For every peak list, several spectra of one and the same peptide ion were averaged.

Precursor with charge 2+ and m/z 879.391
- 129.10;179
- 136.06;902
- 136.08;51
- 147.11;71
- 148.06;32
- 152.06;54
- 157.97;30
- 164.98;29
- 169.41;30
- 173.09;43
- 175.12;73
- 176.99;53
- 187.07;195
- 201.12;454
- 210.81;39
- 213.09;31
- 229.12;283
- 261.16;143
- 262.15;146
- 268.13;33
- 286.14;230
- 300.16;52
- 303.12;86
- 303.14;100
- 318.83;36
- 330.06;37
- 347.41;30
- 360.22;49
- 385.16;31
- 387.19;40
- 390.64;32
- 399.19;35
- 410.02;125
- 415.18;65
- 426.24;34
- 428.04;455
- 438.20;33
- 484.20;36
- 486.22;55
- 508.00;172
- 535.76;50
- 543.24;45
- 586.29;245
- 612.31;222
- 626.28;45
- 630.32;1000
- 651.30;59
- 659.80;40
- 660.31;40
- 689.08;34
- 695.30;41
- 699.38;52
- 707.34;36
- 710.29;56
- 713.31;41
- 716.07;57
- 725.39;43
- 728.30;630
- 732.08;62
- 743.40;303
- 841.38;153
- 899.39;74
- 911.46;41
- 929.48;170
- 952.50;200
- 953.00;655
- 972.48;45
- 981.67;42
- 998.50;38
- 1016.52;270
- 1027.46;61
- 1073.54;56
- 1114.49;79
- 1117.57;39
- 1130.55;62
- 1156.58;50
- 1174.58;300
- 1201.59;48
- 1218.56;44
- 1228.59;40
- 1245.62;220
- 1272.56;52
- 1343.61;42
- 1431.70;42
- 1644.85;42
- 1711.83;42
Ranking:
- DLGEAGTSWLPTTS[Phospho]SR, leaning, 70%
- DLGEAGTSWLPTT[Phospho]SSR, doubtful, 15%
- DLGEAGTSWLPT[Phospho]TSSR, doubtful, 10%
- DLGEAGTSWLPTTSS[Phospho]R, doubtful, 5%
The doubt is over which residue is modified.
Marked peaks under the best match: y1 (175.12) | y2 (262.15) | y6 (728.30) | y7 (841.38) | y8 (1027.46) | y9 (1114.49) | y11 (1272.56) | y12 (1343.61) | b2 (229.12) | b3 (286.14) | b4 (415.18) | b5 (486.22) | b6 (543.24) | b12 (1228.59) | y6-H3PO4 (630.32) | y6-H2O (710.29) | y7-H3PO4 (743.40) | y8-H3PO4 (929.48) | y9-H3PO4 (1016.52) | y10-H3PO4 (1117.57) | y11-H3PO4 (1174.58) | y12-H3PO4 (1245.62) | y14-H3PO4 (1431.70) | b3-H2O (268.13) | b7-H2O (626.28) | b8-H2O (713.31) | b9-H2O (899.39) | a2 (201.12) | a4 (387.19) | int GE (187.07) | int LGE (300.16)

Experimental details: Species: Escherichia coli. The method of fragmentation was HCD.